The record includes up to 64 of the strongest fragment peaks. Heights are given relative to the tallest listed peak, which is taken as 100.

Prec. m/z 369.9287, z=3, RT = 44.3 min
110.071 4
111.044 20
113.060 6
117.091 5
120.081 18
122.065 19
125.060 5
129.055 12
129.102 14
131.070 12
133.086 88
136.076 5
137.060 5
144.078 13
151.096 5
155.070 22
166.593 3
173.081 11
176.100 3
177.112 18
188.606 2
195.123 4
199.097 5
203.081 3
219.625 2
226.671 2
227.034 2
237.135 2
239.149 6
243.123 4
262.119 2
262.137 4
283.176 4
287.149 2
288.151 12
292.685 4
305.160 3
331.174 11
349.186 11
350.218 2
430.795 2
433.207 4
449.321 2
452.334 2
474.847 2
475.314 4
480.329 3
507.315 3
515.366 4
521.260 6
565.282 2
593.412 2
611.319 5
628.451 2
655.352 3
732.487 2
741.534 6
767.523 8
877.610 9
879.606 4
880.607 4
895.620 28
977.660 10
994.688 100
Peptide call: LPRLIIRKV
Certainty: 99%
Mods: none
Monoisotopic mass: 1106.7652 Da
Precursor mass error: -0.8 ppm
Explained intensity: 23%
Cleavages seen: 5 of 8
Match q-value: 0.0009
Taxon: Homo sapiens
Neutral mass: 1106.764 Da
Peaks accounted for:
515.366,y4
628.451,y5
741.534,y6
449.321,y7(2+)
994.688,y8
480.329,b4
593.412,b5
880.607,y7-17
977.660,y8-17
350.218,b3-17
452.334,a4

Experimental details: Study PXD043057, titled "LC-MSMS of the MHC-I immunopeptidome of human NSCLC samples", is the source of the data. The biological material was derived from Homo sapiens. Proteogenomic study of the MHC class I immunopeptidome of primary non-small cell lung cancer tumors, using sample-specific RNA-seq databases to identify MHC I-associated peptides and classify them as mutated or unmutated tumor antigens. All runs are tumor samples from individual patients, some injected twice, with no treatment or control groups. The peptides were measured without protease digestion. Run on orbitrap.